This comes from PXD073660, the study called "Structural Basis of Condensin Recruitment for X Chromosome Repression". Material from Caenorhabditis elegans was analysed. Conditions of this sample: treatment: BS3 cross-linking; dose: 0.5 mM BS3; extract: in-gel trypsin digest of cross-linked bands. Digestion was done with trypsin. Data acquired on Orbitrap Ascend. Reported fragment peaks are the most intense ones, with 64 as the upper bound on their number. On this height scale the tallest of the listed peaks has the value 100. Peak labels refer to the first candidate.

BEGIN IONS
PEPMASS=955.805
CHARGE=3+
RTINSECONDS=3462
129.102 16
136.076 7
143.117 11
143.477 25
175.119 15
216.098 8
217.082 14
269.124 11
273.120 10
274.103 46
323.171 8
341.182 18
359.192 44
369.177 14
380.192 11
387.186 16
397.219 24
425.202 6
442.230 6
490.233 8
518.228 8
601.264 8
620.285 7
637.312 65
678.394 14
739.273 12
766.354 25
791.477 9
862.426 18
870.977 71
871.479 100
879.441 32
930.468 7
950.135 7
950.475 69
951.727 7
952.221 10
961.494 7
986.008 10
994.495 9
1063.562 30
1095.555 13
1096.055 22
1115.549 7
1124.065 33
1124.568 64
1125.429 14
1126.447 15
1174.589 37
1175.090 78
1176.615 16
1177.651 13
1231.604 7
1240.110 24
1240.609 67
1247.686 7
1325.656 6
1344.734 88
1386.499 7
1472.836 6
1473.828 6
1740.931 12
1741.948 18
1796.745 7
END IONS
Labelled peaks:
175.12 → y1 +R
637.31 → y5
766.35 → y6 +E
879.44 → y7 +L
950.48 → y8 +A
1063.56 → y9 +I
1247.69 → y11 +AL
1344.73 → y12 +P
1472.84 → y13 +K
870.98 → y16++ +PGN
1095.56 → y20++
1124.07 → y21++ +G
1174.59 → y22++ +T
1240.11 → y23++ +M
217.08 → b2 +TN(+0.98)
274.10 → b3 +G
387.19 → b4 +I
518.23 → b5 +M
620.29 → y5-NH3
1115.55 → y21-NH3++
1231.60 → y23-NH3++
369.18 → b4-H2O
601.26 → b6-H2O
359.19 → a4
490.23 → a5
950.14 → precursor-NH3+++
216.10 → int TGG
269.12 → int PGN
397.22 → int PGNK
136.08 → imm Y
871.48 → y16++ iso1
1096.06 → y20++ iso1
1124.57 → y21++ iso1
1175.09 → y22++ iso1
1240.61 → y23++ iso1
1473.83 → y13 iso1
Interpretation: TN(+0.98)GIMTGGYNDPGNKPALIALEPMYAR
Estimated confidence: very likely
Chemical formula: C125H197N33O40S2; Matched intensity: 77%; Source protein: Mitotic chromosome and X-chromosome-associated protein mix-1 (mix-1, Q09591); Observed mass: 2864.393 Da